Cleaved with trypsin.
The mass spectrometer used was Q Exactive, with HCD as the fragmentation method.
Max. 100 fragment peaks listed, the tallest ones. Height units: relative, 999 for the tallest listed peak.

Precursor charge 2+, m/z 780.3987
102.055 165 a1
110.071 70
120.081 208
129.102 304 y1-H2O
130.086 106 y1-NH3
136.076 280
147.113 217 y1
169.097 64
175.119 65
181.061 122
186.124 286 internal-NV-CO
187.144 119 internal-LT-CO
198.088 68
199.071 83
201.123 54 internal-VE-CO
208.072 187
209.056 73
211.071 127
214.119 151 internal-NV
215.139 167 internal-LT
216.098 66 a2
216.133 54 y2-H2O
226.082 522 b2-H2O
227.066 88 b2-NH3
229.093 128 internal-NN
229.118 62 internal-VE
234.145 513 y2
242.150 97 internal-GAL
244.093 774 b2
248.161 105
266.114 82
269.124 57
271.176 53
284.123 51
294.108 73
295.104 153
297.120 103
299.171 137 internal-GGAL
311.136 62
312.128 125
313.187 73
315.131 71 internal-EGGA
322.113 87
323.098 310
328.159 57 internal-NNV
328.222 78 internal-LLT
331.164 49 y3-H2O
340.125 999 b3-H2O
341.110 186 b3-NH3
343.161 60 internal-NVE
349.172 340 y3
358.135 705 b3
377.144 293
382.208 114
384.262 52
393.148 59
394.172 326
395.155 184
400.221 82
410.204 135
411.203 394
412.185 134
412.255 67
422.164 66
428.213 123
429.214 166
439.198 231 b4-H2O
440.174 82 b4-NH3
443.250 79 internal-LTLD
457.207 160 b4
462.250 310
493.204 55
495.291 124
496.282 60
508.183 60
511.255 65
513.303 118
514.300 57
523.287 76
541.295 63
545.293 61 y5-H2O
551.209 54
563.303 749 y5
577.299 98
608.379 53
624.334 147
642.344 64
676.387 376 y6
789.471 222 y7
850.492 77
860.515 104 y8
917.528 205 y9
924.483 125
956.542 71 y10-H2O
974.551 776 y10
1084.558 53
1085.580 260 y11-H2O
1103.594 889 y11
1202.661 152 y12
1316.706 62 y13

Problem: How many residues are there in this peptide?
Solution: Residues: 15.

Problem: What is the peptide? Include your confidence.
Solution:
- ENNVEGGALLTLDSK (secure, 99%)

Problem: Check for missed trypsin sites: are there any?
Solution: Count: 0.

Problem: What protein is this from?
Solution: Neurabin-1 (Spn, M9NFI9), residues 2079 to 2093 (not unique: other genes encoding it, 1).

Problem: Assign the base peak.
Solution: Ion: b3-H2O. m/z: 340.125. Corresponds to the first 3 residues (ENN), charge 1+ after loss of water.

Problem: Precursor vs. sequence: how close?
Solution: Error in ppm: -0.7 (calculated m/z 780.3992).